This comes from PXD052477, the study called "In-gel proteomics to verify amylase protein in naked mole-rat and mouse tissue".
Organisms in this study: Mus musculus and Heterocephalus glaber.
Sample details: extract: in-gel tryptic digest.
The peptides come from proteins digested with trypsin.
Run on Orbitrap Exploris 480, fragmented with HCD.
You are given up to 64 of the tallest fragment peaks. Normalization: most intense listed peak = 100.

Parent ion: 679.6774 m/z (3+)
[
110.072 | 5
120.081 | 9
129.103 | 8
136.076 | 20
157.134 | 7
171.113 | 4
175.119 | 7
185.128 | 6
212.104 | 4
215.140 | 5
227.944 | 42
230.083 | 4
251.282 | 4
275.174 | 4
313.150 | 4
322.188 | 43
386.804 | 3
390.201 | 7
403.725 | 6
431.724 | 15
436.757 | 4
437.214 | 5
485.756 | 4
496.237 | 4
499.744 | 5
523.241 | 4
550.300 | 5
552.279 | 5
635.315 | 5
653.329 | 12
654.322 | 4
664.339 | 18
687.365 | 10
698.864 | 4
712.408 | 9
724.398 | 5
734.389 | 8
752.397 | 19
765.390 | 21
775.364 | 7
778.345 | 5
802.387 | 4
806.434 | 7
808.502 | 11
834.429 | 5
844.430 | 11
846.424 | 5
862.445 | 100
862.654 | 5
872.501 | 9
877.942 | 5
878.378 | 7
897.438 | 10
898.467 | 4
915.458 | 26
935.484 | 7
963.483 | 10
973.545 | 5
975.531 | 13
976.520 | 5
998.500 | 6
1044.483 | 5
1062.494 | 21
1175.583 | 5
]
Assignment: LATEHTVYM(ox)LPTNLDFR, secure, 99%
Modifications: oxidation on M9 | Chemical formula: C91H141N23O28S | Error: +3.3 ppm | Matched intensity: 63% | Bond coverage: 13 of 16 | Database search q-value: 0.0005 | Protein: Quinone oxidoreductase (CRYZ, A0A0P6JBQ4) | Location: 108-124 | Observed mass: 2036.010 Da | Order not fixed by the main ion series: L1-A2, T3-H5
Fragment assignments: 110.07 (imm. H), 120.08 (imm. F), 136.08 (imm. Y), 157.13 (a2), 175.12 (y1), 185.13 (b2), 313.15 (int PTN), 322.19 (y2), 431.72 (y7++), 437.21 (y3), 550.30 (y4), 552.28 (b5), 635.32 (b6-H2O), 653.33 (b6), 664.34 (y5), 724.40 (a7), 734.39 (b7-H2O), 752.40 (b7), 765.39 (y6), 844.43 (y7-H2O), 862.45 (y7), 897.44 (b8-H2O), 915.46 (b8), 975.53 (y8), 998.50 (b9-CH4SO), 1044.48 (b9-H2O), 1062.49 (b9), 1175.58 (b10)